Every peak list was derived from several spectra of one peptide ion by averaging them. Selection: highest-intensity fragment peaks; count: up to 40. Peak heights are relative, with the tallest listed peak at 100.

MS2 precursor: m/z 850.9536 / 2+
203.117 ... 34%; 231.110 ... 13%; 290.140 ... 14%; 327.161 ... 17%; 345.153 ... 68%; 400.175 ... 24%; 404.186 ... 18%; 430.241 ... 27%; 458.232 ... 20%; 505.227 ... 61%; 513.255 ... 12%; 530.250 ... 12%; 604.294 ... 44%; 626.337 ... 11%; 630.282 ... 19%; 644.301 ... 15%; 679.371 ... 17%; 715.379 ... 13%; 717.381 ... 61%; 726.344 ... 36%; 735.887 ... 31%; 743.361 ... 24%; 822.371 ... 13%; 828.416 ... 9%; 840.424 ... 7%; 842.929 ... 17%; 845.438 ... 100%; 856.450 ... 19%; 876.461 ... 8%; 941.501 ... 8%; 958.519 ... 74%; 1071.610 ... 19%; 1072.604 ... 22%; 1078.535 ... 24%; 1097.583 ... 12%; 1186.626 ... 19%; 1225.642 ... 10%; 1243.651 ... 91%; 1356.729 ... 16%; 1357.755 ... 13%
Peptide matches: {"MVNIGDLLQLVTNDR": "99%"}
Formula: C72H125N21O24S; Explained intensity: 86%; Bonds covered: 12 of 14; Organism: Zea mays
Ion assignments: 290.140 (y2 +DR), 404.186 (y3 +N), 505.227 (y4 +T), 604.294 (y5 +V), 717.381 (y6 +L), 845.438 (y7 +Q), 958.519 (y8 +L), 1071.610 (y9 +L), 1186.626 (y10 +D), 1243.651 (y11 +G), 1356.729 (y12 +I), 735.887 (y13^2 +N), 231.110 (b2 +MV), 345.153 (b3 +N), 458.232 (b4 +I), 630.282 (b6 +GD), 743.361 (b7 +L), 856.450 (b8 +L), 1097.583 (b10 +QL), 828.416 (y7-17), 941.501 (y8-17), 1225.642 (y11-18), 726.344 (b7-17), 203.117 (a2), 430.241 (a4), 715.379 (a7), 400.175 (internal-NIGD), 1072.604 (y9+i), 1357.755 (y12+i)

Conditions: Sample source (organism): Zea mays. Ion dissociation was performed by CID.